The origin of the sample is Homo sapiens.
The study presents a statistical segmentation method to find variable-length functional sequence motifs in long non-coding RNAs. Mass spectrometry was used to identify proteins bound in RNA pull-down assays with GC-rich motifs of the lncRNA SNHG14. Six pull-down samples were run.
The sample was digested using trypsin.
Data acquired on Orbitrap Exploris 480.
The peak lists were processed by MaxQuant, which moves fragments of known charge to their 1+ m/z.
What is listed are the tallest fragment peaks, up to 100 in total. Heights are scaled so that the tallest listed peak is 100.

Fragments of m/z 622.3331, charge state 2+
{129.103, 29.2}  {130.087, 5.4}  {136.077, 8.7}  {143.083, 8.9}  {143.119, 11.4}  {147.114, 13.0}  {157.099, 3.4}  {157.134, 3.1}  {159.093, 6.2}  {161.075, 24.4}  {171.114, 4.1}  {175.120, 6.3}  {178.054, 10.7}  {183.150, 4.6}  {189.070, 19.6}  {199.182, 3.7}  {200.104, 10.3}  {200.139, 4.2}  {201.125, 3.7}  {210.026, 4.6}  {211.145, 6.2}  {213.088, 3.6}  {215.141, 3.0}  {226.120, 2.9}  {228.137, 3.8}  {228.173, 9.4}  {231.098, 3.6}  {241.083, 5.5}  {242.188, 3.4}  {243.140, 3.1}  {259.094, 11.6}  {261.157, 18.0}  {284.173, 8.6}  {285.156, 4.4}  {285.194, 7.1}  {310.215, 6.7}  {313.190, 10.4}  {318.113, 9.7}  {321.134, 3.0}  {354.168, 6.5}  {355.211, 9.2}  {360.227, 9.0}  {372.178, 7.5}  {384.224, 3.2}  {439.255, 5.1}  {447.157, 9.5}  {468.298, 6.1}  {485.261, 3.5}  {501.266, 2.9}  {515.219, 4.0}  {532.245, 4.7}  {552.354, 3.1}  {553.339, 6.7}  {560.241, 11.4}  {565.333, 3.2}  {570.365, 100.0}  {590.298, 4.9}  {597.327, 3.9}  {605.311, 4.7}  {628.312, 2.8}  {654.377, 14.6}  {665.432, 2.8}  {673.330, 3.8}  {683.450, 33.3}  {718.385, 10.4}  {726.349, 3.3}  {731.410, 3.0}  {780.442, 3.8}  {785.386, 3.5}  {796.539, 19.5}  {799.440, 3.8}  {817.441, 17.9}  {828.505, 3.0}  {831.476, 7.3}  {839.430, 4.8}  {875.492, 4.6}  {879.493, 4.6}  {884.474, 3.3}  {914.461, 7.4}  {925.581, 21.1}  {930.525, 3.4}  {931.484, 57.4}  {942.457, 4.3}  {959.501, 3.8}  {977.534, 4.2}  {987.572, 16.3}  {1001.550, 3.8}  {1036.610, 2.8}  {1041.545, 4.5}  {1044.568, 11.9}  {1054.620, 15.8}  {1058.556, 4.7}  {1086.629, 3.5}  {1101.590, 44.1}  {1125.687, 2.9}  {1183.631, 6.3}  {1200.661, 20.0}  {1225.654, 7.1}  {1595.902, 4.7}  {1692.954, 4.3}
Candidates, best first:
1. (carb)-VGINYWLAHK (prob. 90%)
Mods: carbamylation on the N-terminus; Cleavages seen: 9 of 9; Source protein: Alpha-lactalbumin (LALBA, P00711); Residues: 118-127; Organism: Bos taurus; Measured neutral mass: 1242.652 Da
Identified fragments: y1 147.114 | y2 284.173 | y3 355.211 | y4 468.298 | y5 654.377 | y6 817.441 | y7 931.484 | y8 1044.568 | y9 1101.590 | b1 143.083 | b2 200.104 | b3 313.190 | b5 590.298 | y1-H2O 129.103 | y1-NH3 130.087 | y7-NH3 914.461 | a3 285.194 | internal GIN 285.156 | imm. Y 136.077 | imm. W 159.093